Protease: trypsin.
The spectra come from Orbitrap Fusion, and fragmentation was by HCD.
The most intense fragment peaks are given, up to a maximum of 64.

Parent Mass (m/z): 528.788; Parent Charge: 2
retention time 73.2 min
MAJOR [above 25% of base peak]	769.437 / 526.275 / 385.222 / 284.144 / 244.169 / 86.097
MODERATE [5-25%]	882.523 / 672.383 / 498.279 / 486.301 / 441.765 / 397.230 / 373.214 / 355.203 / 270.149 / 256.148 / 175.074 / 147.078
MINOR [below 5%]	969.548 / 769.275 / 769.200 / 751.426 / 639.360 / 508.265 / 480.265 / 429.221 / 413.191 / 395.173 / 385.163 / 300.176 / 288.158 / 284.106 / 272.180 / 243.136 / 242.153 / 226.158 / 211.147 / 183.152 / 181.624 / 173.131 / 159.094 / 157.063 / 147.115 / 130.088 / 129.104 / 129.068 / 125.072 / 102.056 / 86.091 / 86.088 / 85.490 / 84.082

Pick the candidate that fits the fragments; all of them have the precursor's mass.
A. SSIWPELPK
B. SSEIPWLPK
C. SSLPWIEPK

SSLPWIEPK, option C. b and y ions matched to peaks: 10 for A, 6 for B and 12 for C.

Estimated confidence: near certain
Marked peaks:
ion	m/z
imm(K-17)	84.082
imm(L/I)	86.097
imm(E)	102.056
y1-18	129.104
y1-17	130.088
a2	147.078
y1	147.115
b2-18	157.063
imm(W)	159.094
b2	175.074
internal LP-28	183.152
internal LP	211.147
y2-18	226.158
internal IE	243.136
y2	244.169
internal PW-28	256.148
b3-18	270.149
internal WI-28	272.180
internal PW	284.144
b3	288.158
internal WI	300.176
y3-18	355.203
y3	373.214
y6^2+	385.222
internal LPW	397.230
internal WIE	429.221
y7^2+	441.765
y4	486.301
internal PWIE	526.275
y5	672.383
y6-18	751.426
y6	769.437
y7	882.523
y8	969.548